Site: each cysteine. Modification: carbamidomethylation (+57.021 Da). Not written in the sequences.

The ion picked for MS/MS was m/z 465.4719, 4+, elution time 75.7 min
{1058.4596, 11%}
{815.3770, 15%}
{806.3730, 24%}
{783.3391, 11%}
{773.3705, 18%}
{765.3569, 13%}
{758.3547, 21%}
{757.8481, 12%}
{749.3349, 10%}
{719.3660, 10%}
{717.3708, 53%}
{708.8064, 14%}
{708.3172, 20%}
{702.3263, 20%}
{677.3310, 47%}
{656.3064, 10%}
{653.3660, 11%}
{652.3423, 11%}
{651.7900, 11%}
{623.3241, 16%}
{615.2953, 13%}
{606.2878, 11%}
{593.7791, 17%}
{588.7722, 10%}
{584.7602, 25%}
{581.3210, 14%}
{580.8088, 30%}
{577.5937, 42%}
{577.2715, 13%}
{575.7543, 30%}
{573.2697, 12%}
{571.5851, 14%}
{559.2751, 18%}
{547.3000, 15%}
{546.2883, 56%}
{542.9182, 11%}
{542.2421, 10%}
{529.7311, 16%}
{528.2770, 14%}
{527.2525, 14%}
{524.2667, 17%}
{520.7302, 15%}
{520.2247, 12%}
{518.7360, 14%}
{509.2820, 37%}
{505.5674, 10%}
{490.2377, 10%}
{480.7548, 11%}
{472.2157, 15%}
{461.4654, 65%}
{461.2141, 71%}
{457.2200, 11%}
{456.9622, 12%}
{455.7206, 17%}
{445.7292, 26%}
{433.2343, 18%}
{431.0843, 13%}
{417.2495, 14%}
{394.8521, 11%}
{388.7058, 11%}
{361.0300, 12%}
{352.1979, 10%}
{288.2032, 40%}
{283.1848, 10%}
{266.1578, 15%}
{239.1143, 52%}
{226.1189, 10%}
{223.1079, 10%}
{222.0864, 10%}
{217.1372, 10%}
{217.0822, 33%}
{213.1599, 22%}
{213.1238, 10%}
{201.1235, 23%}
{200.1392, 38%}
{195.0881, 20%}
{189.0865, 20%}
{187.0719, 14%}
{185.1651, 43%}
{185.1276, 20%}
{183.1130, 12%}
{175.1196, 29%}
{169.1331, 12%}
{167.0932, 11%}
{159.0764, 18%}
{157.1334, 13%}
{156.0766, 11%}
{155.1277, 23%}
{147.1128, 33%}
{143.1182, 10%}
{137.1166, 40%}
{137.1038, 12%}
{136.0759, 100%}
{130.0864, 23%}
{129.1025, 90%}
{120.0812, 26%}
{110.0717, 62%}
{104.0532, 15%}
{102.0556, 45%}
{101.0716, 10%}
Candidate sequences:
1. KSEVNDKN[Deamidated]HEMEEIR - probable
Modifications: deamidation on N8; Elemental formula: C75H123N23O30S; Bond coverage: 12 of 14; Species: Homo sapiens; Neutral mass: 1857.858 Da
Annotation: prec-NH3(4+) = 461.21 | prec-NH3(4+)+i = 461.47 | H immonium = 110.07 | y_4 = 546.29 | y_5 = 677.33 | E immonium = 102.06 | y_14(3+) = 577.59 | y_2 = 288.20 | y_1 = 175.12 | y_6 = 806.37 | y_12(2+)+i = 758.35 | y_11(2+) = 708.32 | y_9(2+) = 593.78 | y_8(2+) = 529.73 | y_7(2+) = 472.22 | M immonium = 104.05 | y_8-H2O(2+) = 520.73 | y_3 = 417.25 | y_4-H2O = 528.28 | b_9(2+) = 527.25 | b_9-NH3(2+) = 518.74 | y_12(2+) = 757.85 | b_10(3+) = 394.85 | y_8 = 1058.46 | y_12-NH3(2+) = 749.33 | y_12(3+) = 505.57

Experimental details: Species of origin: Homo sapiens. The sample: material: FFPE prostate tissue; extract: whole cell protein extract; method: super-SILAC spike-in, SAX fractionation, Q Exactive. Digest: trypsin. The method of fragmentation was HCD.